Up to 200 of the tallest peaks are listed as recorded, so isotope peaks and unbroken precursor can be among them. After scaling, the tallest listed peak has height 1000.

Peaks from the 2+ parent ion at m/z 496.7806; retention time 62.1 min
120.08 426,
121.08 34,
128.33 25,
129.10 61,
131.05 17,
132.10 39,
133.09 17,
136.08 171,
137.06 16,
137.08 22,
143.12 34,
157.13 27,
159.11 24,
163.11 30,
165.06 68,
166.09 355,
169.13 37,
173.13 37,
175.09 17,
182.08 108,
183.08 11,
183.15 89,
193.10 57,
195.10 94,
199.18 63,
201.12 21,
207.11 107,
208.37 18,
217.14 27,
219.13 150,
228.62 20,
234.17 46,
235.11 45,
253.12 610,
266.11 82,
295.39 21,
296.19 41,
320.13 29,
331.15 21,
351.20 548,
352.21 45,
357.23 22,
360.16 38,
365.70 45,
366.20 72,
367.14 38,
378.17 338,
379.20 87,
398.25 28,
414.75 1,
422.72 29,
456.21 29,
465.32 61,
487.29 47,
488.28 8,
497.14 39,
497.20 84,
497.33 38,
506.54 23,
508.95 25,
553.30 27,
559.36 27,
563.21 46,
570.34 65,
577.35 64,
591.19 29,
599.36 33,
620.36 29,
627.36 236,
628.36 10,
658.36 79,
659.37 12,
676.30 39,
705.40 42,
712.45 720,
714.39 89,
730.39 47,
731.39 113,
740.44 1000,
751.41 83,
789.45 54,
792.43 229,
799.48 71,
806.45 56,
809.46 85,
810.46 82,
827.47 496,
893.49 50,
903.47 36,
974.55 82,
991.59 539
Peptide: LQRATGISF [0.99]
Modifications: none; Intensity explained: 47%; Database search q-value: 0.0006; Protein match: Splicing factor 3B subunit 3 (SF3B3, Q15393); Position in protein: 8-16; Protein's organism: Homo sapiens; Measured neutral mass: 991.547 Da
Peak annotations:
  120.08 Imm-F
  121.08 Imm-F isotope
  166.09 y1
  235.11 y2-18
  253.12 y2
  366.20 y3
  398.25 b3
  570.34 b5
  599.36 a6
  627.36 b6
  628.36 b6 isotope
  712.45 a7
  740.44 b7
  751.41 y7
  799.48 a8
  809.46 b8-18
  827.47 b8

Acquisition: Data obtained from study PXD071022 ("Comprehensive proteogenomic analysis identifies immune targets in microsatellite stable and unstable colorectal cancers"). Source organism: Homo sapiens. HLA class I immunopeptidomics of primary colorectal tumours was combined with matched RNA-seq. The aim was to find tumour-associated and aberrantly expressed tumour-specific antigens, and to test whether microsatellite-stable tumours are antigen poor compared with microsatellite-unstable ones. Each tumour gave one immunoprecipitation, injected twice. Recorded for this sample: material: primary tumor tissue (colon); clinical group: colorectal adenocarcinoma; extract: HLA class I peptides (W6/32 immunoprecipitation). These peptides were analyzed without prior protease digestion. The measurements were made on Orbitrap Ascend.